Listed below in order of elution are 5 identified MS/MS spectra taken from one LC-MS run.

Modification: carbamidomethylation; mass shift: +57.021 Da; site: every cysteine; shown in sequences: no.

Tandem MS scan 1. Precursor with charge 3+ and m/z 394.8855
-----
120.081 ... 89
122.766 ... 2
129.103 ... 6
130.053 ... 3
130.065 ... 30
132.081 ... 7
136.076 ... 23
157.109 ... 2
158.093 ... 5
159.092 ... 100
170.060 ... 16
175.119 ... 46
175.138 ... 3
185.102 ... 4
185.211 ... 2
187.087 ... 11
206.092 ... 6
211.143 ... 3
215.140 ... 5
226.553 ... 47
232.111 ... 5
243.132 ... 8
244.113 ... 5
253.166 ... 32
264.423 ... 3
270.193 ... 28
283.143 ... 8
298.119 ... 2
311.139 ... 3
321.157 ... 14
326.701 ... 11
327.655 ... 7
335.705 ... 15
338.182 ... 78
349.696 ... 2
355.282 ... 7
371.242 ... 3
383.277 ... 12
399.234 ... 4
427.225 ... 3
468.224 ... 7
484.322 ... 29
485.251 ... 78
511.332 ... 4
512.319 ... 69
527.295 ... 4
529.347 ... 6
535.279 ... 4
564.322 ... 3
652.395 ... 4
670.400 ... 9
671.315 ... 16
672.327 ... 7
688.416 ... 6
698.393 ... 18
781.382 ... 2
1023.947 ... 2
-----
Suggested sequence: LRLEWFYR
Posterior probability: 99%
Molecular formula: C58H83N15O12 | Calculated mass: 1181.6346 Da | Error: +0.1 ppm | Backbone bonds with an ion: 7 of 7 | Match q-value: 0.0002 | Stretches of unproven order: none
Fragment matches:
-----
120.081 ... 89 = imm. F
122.766 ... 2 = unknown
129.103 ... 6 = unknown
130.053 ... 3 = unknown
130.065 ... 30 = unknown
132.081 ... 7 = unknown
136.076 ... 23 = imm. Y
157.109 ... 2 = y1-H2O
158.093 ... 5 = y1-NH3
159.092 ... 100 = imm. W
170.060 ... 16 = unknown
175.119 ... 46 = y1
175.138 ... 3 = unknown
185.102 ... 4 = unknown
185.211 ... 2 = unknown
187.087 ... 11 = unknown
206.092 ... 6 = unknown
211.143 ... 3 = unknown
215.140 ... 5 = unknown
226.553 ... 47 = unknown
232.111 ... 5 = unknown
243.132 ... 8 = y3++
244.113 ... 5 = unknown
253.166 ... 32 = b2-NH3
264.423 ... 3 = unknown
270.193 ... 28 = b2
283.143 ... 8 = int FY-CO
298.119 ... 2 = unknown
311.139 ... 3 = int FY
321.157 ... 14 = y2-NH3
326.701 ... 11 = unknown
327.655 ... 7 = y4-NH3++
335.705 ... 15 = unknown
338.182 ... 78 = y2
349.696 ... 2 = unknown
355.282 ... 7 = a3
371.242 ... 3 = unknown
383.277 ... 12 = b3
399.234 ... 4 = int RLE
427.225 ... 3 = unknown
468.224 ... 7 = y3-NH3
484.322 ... 29 = a4
485.251 ... 78 = y3
511.332 ... 4 = unknown
512.319 ... 69 = b4
527.295 ... 4 = unknown
529.347 ... 6 = unknown
535.279 ... 4 = y7++
564.322 ... 3 = unknown
652.395 ... 4 = unknown
670.400 ... 9 = a5
671.315 ... 16 = unknown
672.327 ... 7 = unknown
688.416 ... 6 = unknown
698.393 ... 18 = b5
781.382 ... 2 = unknown
1023.947 ... 2 = unknown
-----

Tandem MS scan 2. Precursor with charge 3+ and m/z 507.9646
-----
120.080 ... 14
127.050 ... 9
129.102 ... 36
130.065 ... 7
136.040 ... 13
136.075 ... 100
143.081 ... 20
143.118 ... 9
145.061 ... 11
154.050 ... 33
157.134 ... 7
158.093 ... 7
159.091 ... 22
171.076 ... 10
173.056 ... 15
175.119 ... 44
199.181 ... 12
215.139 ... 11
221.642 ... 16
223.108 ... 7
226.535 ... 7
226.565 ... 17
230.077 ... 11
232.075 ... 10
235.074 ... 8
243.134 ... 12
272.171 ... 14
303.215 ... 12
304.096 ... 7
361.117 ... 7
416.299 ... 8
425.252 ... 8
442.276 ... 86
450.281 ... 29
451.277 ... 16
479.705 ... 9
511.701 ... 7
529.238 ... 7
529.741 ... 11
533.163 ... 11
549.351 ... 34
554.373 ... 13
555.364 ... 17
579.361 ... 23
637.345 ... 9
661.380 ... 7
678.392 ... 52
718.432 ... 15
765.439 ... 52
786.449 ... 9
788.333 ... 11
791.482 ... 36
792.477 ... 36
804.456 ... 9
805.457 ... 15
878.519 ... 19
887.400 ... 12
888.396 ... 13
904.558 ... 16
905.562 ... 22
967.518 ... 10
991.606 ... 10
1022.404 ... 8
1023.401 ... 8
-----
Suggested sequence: KIAAGIYSYLPLGR
Posterior probability: 90%
Molecular formula: C72H116N18O18 | Calculated mass: 1520.8715 Da | Error: +0.3 ppm | Backbone bonds with an ion: 6 of 13 | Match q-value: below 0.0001 | Stretches of unproven order: K1-I6, P11-G13
Fragment matches:
-----
120.080 ... 14 = unknown
127.050 ... 9 = unknown
129.102 ... 36 = unknown
130.065 ... 7 = unknown
136.040 ... 13 = unknown
136.075 ... 100 = imm. Y
143.081 ... 20 = unknown
143.118 ... 9 = unknown
145.061 ... 11 = unknown
154.050 ... 33 = unknown
157.134 ... 7 = unknown
158.093 ... 7 = y1-NH3
159.091 ... 22 = unknown
171.076 ... 10 = unknown
173.056 ... 15 = unknown
175.119 ... 44 = y1
199.181 ... 12 = unknown
215.139 ... 11 = unknown
221.642 ... 16 = y4++
223.108 ... 7 = unknown
226.535 ... 7 = unknown
226.565 ... 17 = unknown
230.077 ... 11 = unknown
232.075 ... 10 = unknown
235.074 ... 8 = unknown
243.134 ... 12 = unknown
272.171 ... 14 = unknown
303.215 ... 12 = unknown
304.096 ... 7 = unknown
361.117 ... 7 = unknown
416.299 ... 8 = unknown
425.252 ... 8 = y4-NH3
442.276 ... 86 = y4
450.281 ... 29 = unknown
451.277 ... 16 = unknown
479.705 ... 9 = unknown
511.701 ... 7 = unknown
529.238 ... 7 = unknown
529.741 ... 11 = unknown
533.163 ... 11 = unknown
549.351 ... 34 = unknown
554.373 ... 13 = b6
555.364 ... 17 = y5
579.361 ... 23 = unknown
637.345 ... 9 = unknown
661.380 ... 7 = unknown
678.392 ... 52 = unknown
718.432 ... 15 = y6
765.439 ... 52 = unknown
786.449 ... 9 = b8-H2O
788.333 ... 11 = unknown
791.482 ... 36 = unknown
792.477 ... 36 = unknown
804.456 ... 9 = b8
805.457 ... 15 = y7
878.519 ... 19 = unknown
887.400 ... 12 = unknown
888.396 ... 13 = unknown
904.558 ... 16 = unknown
905.562 ... 22 = unknown
967.518 ... 10 = b9
991.606 ... 10 = unknown
1022.404 ... 8 = unknown
1023.401 ... 8 = unknown
-----

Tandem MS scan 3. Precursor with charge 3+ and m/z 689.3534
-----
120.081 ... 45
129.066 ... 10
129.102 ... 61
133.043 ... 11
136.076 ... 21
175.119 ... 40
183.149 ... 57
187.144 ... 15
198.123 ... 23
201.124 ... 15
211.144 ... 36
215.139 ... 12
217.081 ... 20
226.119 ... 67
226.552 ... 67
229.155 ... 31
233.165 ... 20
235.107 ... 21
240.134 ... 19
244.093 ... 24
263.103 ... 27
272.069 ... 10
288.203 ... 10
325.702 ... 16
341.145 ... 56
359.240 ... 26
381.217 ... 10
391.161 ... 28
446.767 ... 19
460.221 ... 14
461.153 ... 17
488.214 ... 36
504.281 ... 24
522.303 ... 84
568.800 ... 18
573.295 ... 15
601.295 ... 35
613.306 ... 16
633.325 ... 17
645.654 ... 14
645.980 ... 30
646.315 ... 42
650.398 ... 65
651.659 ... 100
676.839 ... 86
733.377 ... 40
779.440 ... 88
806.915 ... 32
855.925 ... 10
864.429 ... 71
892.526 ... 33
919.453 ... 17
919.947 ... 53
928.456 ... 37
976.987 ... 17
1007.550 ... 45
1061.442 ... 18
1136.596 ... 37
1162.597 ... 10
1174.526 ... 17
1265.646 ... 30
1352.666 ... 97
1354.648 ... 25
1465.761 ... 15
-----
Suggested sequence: LPQDFISEEDIEKYALR
Posterior probability: 99%
Molecular formula: C93H144N22O31 | Calculated mass: 2065.0368 Da | Error: +0.8 ppm | Backbone bonds with an ion: 16 of 16 | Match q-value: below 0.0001 | Stretches of unproven order: none
Fragment matches:
-----
120.081 ... 45 = imm. F
129.066 ... 10 = unknown
129.102 ... 61 = unknown
133.043 ... 11 = unknown
136.076 ... 21 = imm. Y
175.119 ... 40 = y1
183.149 ... 57 = a2
187.144 ... 15 = unknown
198.123 ... 23 = int PQ-CO
201.124 ... 15 = int IS
211.144 ... 36 = b2
215.139 ... 12 = unknown
217.081 ... 20 = int SE
226.119 ... 67 = int PQ
226.552 ... 67 = unknown
229.155 ... 31 = unknown
233.165 ... 20 = unknown
235.107 ... 21 = int YA
240.134 ... 19 = unknown
244.093 ... 24 = int QD
263.103 ... 27 = int DF
272.069 ... 10 = unknown
288.203 ... 10 = y2
325.702 ... 16 = y5++
341.145 ... 56 = int PQD
359.240 ... 26 = y3
381.217 ... 10 = y6-H2O++
391.161 ... 28 = int QDF
446.767 ... 19 = y7++
460.221 ... 14 = unknown
461.153 ... 17 = int SEED
488.214 ... 36 = int PQDF
504.281 ... 24 = y8++
522.303 ... 84 = y4
568.800 ... 18 = y9++
573.295 ... 15 = unknown
601.295 ... 35 = b5
613.306 ... 16 = unknown
633.325 ... 17 = y10++
645.654 ... 14 = unknown
645.980 ... 30 = unknown
646.315 ... 42 = unknown
650.398 ... 65 = y5
651.659 ... 100 = y16+++
676.839 ... 86 = y11++
733.377 ... 40 = y12++
779.440 ... 88 = y6
806.915 ... 32 = y13++
855.925 ... 10 = unknown
864.429 ... 71 = y14++
892.526 ... 33 = y7
919.453 ... 17 = y15-H2O++
919.947 ... 53 = y15-NH3++
928.456 ... 37 = y15++
976.987 ... 17 = y16++
1007.550 ... 45 = y8
1061.442 ... 18 = unknown
1136.596 ... 37 = y9
1162.597 ... 10 = unknown
1174.526 ... 17 = b10
1265.646 ... 30 = y10
1352.666 ... 97 = y11
1354.648 ... 25 = unknown
1465.761 ... 15 = y12
-----

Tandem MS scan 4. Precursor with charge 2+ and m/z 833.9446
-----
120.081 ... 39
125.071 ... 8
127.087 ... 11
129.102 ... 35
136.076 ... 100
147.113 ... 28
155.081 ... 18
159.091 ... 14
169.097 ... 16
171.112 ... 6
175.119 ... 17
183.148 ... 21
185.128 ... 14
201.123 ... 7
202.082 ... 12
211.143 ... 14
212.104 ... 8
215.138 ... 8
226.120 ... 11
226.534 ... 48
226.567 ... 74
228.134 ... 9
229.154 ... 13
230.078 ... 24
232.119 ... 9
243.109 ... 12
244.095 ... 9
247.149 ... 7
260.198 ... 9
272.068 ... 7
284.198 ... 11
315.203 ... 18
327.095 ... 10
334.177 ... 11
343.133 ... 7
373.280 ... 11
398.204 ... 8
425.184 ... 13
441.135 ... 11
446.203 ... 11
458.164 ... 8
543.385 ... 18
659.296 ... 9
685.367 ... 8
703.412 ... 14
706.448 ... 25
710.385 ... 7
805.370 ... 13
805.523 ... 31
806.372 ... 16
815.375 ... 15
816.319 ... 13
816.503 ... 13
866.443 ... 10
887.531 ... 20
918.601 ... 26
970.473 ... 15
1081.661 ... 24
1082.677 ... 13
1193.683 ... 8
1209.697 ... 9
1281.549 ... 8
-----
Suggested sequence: NDNNQYIVYGILLK
Posterior probability: 99%
Molecular formula: C76H119N19O23 | Calculated mass: 1665.8726 Da | Error: +1.2 ppm | Backbone bonds with an ion: 10 of 13 | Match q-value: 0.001 | Stretches of unproven order: N1-D2, G10-I11
Fragment matches:
-----
120.081 ... 39 = unknown
125.071 ... 8 = unknown
127.087 ... 11 = unknown
129.102 ... 35 = y1-H2O
136.076 ... 100 = imm. Y
147.113 ... 28 = y1
155.081 ... 18 = unknown
159.091 ... 14 = unknown
169.097 ... 16 = unknown
171.112 ... 6 = unknown
175.119 ... 17 = unknown
183.148 ... 21 = unknown
185.128 ... 14 = unknown
201.123 ... 7 = unknown
202.082 ... 12 = a2
211.143 ... 14 = unknown
212.104 ... 8 = unknown
215.138 ... 8 = unknown
226.120 ... 11 = unknown
226.534 ... 48 = unknown
226.567 ... 74 = unknown
228.134 ... 9 = unknown
229.154 ... 13 = unknown
230.078 ... 24 = b2
232.119 ... 9 = unknown
243.109 ... 12 = unknown
244.095 ... 9 = unknown
247.149 ... 7 = unknown
260.198 ... 9 = y2
272.068 ... 7 = unknown
284.198 ... 11 = int GIL
315.203 ... 18 = unknown
327.095 ... 10 = b3-NH3
334.177 ... 11 = int YGI
343.133 ... 7 = unknown
373.280 ... 11 = y3
398.204 ... 8 = unknown
425.184 ... 13 = unknown
441.135 ... 11 = b4-NH3
446.203 ... 11 = unknown
458.164 ... 8 = b4
543.385 ... 18 = y5
659.296 ... 9 = unknown
685.367 ... 8 = unknown
703.412 ... 14 = unknown
706.448 ... 25 = y6
710.385 ... 7 = unknown
805.370 ... 13 = unknown
805.523 ... 31 = y7
806.372 ... 16 = unknown
815.375 ... 15 = unknown
816.319 ... 13 = unknown
816.503 ... 13 = unknown
866.443 ... 10 = unknown
887.531 ... 20 = unknown
918.601 ... 26 = y8
970.473 ... 15 = unknown
1081.661 ... 24 = y9
1082.677 ... 13 = unknown
1193.683 ... 8 = unknown
1209.697 ... 9 = unknown
1281.549 ... 8 = unknown
-----

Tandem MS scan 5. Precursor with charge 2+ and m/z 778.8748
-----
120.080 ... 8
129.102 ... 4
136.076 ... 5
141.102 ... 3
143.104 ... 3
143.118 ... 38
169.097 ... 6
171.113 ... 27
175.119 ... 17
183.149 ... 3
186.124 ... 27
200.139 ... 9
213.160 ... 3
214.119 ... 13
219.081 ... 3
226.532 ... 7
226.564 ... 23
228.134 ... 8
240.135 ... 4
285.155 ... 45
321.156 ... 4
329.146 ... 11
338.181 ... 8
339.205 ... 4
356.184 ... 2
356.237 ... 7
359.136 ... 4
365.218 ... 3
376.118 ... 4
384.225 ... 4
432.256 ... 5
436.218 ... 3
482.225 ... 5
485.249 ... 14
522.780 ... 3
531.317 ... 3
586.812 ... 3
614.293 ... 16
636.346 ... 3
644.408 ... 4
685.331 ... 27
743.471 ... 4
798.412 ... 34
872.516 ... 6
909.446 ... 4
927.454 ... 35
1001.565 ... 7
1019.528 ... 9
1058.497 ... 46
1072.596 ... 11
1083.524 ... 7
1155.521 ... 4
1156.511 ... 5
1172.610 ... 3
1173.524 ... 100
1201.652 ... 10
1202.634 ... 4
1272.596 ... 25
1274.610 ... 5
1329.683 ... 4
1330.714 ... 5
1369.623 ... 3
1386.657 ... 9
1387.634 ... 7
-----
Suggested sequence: GLNVDMELAEFYR
Posterior probability: 99%
Molecular formula: C69H105N17O22S | Calculated mass: 1555.7341 Da | Error: +0.6 ppm | Backbone bonds with an ion: 11 of 12 | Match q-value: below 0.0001 | Stretches of unproven order: G1-L2
Fragment matches:
-----
120.080 ... 8 = imm. F
129.102 ... 4 = unknown
136.076 ... 5 = imm. Y
141.102 ... 3 = unknown
143.104 ... 3 = unknown
143.118 ... 38 = a2
169.097 ... 6 = unknown
171.113 ... 27 = b2
175.119 ... 17 = y1
183.149 ... 3 = unknown
186.124 ... 27 = int NV-CO
200.139 ... 9 = int LN-CO
213.160 ... 3 = unknown
214.119 ... 13 = int NV
219.081 ... 3 = unknown
226.532 ... 7 = unknown
226.564 ... 23 = unknown
228.134 ... 8 = int LN
240.135 ... 4 = unknown
285.155 ... 45 = b3
321.156 ... 4 = y2-NH3
329.146 ... 11 = int NVD
338.181 ... 8 = y2
339.205 ... 4 = unknown
356.184 ... 2 = unknown
356.237 ... 7 = unknown
359.136 ... 4 = unknown
365.218 ... 3 = unknown
376.118 ... 4 = int DME
384.225 ... 4 = b4
432.256 ... 5 = unknown
436.218 ... 3 = unknown
482.225 ... 5 = b5-NH3
485.249 ... 14 = y3
522.780 ... 3 = unknown
531.317 ... 3 = unknown
586.812 ... 3 = unknown
614.293 ... 16 = y4
636.346 ... 3 = unknown
644.408 ... 4 = unknown
685.331 ... 27 = y5
743.471 ... 4 = unknown
798.412 ... 34 = y6
872.516 ... 6 = unknown
909.446 ... 4 = y7-H2O
927.454 ... 35 = y7
1001.565 ... 7 = unknown
1019.528 ... 9 = unknown
1058.497 ... 46 = y8
1072.596 ... 11 = unknown
1083.524 ... 7 = unknown
1155.521 ... 4 = y9-H2O
1156.511 ... 5 = y9-NH3
1172.610 ... 3 = unknown
1173.524 ... 100 = y9
1201.652 ... 10 = unknown
1202.634 ... 4 = unknown
1272.596 ... 25 = y10
1274.610 ... 5 = unknown
1329.683 ... 4 = unknown
1330.714 ... 5 = unknown
1369.623 ... 3 = y11-NH3
1386.657 ... 9 = unknown
1387.634 ... 7 = unknown
-----

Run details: Sample origin: Fervidobacterium pennivorans DSM 9078. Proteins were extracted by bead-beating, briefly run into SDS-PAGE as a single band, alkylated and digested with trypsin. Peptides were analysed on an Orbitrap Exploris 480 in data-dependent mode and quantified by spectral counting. Recorded for this sample: strain: DSM 9078; genome: CP003260. Enzyme used for proteolysis: trypsin. The instrument was Orbitrap Exploris 480.